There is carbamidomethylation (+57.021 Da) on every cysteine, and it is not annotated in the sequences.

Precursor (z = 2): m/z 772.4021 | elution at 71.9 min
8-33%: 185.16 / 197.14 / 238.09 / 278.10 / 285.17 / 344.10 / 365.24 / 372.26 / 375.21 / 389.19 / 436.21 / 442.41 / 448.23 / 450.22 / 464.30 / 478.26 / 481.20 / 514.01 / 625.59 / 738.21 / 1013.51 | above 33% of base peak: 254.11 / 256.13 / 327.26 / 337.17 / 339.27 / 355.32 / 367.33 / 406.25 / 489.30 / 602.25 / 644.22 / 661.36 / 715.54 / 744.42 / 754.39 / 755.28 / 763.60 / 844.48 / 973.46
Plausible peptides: {"PASVSEEELLNSIR": "99%"}
PTMs: none
Elemental formula: C65H110N18O25
Calculated mass: 1542.7890 Da
Bond coverage: 9 of 13
Protein match: Bifunctional methylenetetrahydrofolate dehydrogenase/cyclohydrolase, mitochondrial (Mthfd2, P18155)
Protein positions: 105-118
Taxon: Mus musculus
Residues the ladder does not order: P1-S3, S12-R14
Peak assignments: b3-H2O = 238.09; b3 = 256.13; b4-H2O = 337.17; b4 = 355.32; y3 = 375.21; b5 = 442.41; y8-H2O²⁺ = 478.26; y4 = 489.30; y5 = 602.25; y6 = 715.54; parent-H2O²⁺ = 763.60; y7 = 844.48; y8 = 973.46

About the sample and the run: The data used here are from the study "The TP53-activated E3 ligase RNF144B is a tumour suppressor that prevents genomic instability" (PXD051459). The biological source of the sample is Mus musculus. The study asks which proteins the TP53 target E3 ubiquitin ligase RNF144B controls during suppression of transformation. Oncogene-expressing (E1A and HRas G12V) mouse embryonic fibroblasts carrying a control shRNA against Renilla luciferase or an shRNA against Rnf144b were compared by label-free steady-state proteomics in three biological replicates each. Sample details: material: oncogene-expressing (E1A, HRas G12V) mouse embryonic fibroblasts; genotype: control shRNA (Renilla); medium: DMEM with 10% FBS. Protease: trypsin. These are HCD spectra acquired on Orbitrap Eclipse. Fragments were measured at unit resolution, so match them within 0.5 m/z.